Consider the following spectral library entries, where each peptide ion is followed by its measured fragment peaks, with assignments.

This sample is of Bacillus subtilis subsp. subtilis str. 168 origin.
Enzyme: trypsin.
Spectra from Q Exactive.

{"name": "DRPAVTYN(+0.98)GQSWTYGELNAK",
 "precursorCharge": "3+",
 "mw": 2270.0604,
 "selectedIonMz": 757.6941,
 "peakList": [[101.072, 9, "imm(Q)"], [104.017, 7], [117.102, 4], [129.103, 7, "y1-H2O"], [130.065, 44], [130.087, 4, "y1-NH3"], [132.081, 7], [136.076, 45, "imm(Y)"], [147.113, 10, "y1"], [159.092, 51, "imm(W)"], [171.150, 13], [186.088, 3, "internal GQ"], [187.087, 5], [190.083, 7], [192.069, 100], [199.145, 19], [218.150, 10, "y2"], [224.041, 35], [228.134, 6, "internal LN"], [229.139, 7], [237.124, 12, "internal TY-CO"], [255.110, 8, "b2-NH3"], [265.120, 5, "internal TY"], [272.135, 5, "b2"], [274.119, 3, "internal SW"], [290.035, 9], [299.063, 8], [301.115, 9, "internal N(+0.98)GQ"], [304.980, 3], [315.168, 6, "y3-NH3"], [332.193, 10, "y3"], [436.134, 2], [445.278, 9, "y4"], [511.299, 3, "a5"], [539.292, 20, "b5"], [622.331, 4, "b6-H2O"], [631.344, 24, "y6"], [640.344, 13, "b6"], [794.401, 23, "y7"], [803.401, 7, "b7"], [804.417, 5], [882.458, 6], [895.450, 25, "y8"], [918.423, 7, "b8"], [975.443, 7, "b9"], [1081.524, 8, "y9"], [1082.511, 3], [1087.545, 22], [1103.495, 4, "b10"], [1104.545, 3], [1169.596, 3], [1172.528, 3, "b11-H2O"], [1190.548, 6, "b11"], [1215.594, 3], [1555.868, 3]]}
P(correct): 0.99

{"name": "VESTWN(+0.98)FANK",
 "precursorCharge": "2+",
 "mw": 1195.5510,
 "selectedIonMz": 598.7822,
 "peakList": [[102.056, 12, "imm(E)"], [104.053, 11], [115.087, 14], [129.103, 23, "y1-H2O"], [136.076, 31], [147.113, 17, "y1"], [159.092, 19, "imm(W)"], [167.436, 5], [171.077, 9], [199.073, 12], [201.124, 100, "a2"], [211.782, 24], [212.103, 31], [216.099, 12], [217.135, 8], [217.402, 5], [223.107, 6], [229.119, 71, "b2"], [230.115, 17], [244.093, 31], [261.157, 16, "y2"], [304.163, 10], [322.141, 12], [325.188, 14], [332.195, 12, "y3"], [346.211, 8], [375.136, 6], [439.814, 5], [479.262, 18, "y4"], [594.290, 26, "y5"], [709.386, 19], [780.368, 12, "y6"], [855.419, 29], [968.456, 50, "y8"], [1097.505, 9, "y9"]]}
P(correct): 0.99